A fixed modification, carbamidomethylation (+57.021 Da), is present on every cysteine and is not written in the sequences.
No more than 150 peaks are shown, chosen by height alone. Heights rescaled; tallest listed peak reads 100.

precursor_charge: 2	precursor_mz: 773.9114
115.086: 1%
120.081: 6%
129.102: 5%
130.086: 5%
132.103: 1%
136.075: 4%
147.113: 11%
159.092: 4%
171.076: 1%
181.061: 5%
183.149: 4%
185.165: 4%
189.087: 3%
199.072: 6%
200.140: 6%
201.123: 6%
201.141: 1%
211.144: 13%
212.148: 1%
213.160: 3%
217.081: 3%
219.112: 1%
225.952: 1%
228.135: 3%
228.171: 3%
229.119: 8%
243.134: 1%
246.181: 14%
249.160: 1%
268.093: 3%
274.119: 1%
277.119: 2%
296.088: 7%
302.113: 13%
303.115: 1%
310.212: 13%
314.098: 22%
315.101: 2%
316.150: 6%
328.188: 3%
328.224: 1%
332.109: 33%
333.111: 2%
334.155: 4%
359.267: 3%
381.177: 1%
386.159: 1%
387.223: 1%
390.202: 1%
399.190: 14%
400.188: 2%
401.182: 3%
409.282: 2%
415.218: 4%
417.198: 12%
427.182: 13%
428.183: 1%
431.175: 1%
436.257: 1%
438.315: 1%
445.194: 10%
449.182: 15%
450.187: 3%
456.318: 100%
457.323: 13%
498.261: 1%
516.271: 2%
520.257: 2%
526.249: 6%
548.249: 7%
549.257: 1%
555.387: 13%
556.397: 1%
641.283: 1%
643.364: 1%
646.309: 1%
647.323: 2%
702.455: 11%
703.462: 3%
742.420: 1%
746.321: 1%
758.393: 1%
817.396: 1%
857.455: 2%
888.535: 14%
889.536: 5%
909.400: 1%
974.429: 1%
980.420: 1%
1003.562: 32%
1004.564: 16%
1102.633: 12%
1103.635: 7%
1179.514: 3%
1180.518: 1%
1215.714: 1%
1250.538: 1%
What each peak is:
147.113 → y1 +K
246.181 → y2 +V
359.267 → y3 +L
456.318 → y4 +P
555.387 → y5 +V
702.455 → y6 +F
888.535 → y7 +W
1003.562 → y8 +D
1102.633 → y9 +V
1215.714 → y10 +L
217.081 → b2 +ES
332.109 → b3 +D
445.194 → b4 +L
129.102 → y1-H2O
130.086 → y1-NH3
228.171 → y2-H2O
436.257 → y7-NH3(2+)
199.072 → b2-H2O
314.098 → b3-H2O
427.182 → b4-H2O
526.249 → b5-H2O
641.283 → b6-H2O
974.429 → b8-H2O
189.087 → a2
417.198 → a4
183.149 → internal PL-CO
185.165 → internal LV-CO
201.123 → internal DL-CO
211.144 → internal PL
213.160 → internal LV
229.119 → internal DL
274.119 → internal DW-CO
302.113 → internal DW
310.212 → internal VPL
316.150 → internal SDL
328.188 → internal DLV
334.155 → internal WF
401.182 → internal VDW
409.282 → internal VPLV
415.218 → internal SDLV
449.182 → internal DWF
548.249 → internal VDWF
120.081 → imm(F)
159.092 → imm(W)
212.148 → internal PL isotope
303.115 → internal DW isotope
315.101 → b3-H2O isotope
333.111 → b3 isotope
428.183 → b4-H2O isotope
450.187 → internal DWF isotope
457.323 → y4 isotope
549.257 → internal VDWF isotope
703.462 → y6 isotope
889.536 → y7 isotope
1004.564 → y8 isotope
1103.635 → y9 isotope
Putative IDs:
1) ESDLVDWFVPLVK (confidence 99%)
Molecular formula: C74H111N15O21
Theoretical neutral mass: 1545.8079 Da
Cleavages seen: 11 of 12
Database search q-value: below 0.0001
Species: Solanum lycopersicum
Measured neutral mass: 1545.808 Da

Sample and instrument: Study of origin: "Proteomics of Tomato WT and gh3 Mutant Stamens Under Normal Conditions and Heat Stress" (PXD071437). The sample is from Solanum lycopersicum. The sample: strain: Micro-Tom; material: stamens from 10 mm floral buds. Digest: trypsin. The peptides were measured on Q Exactive.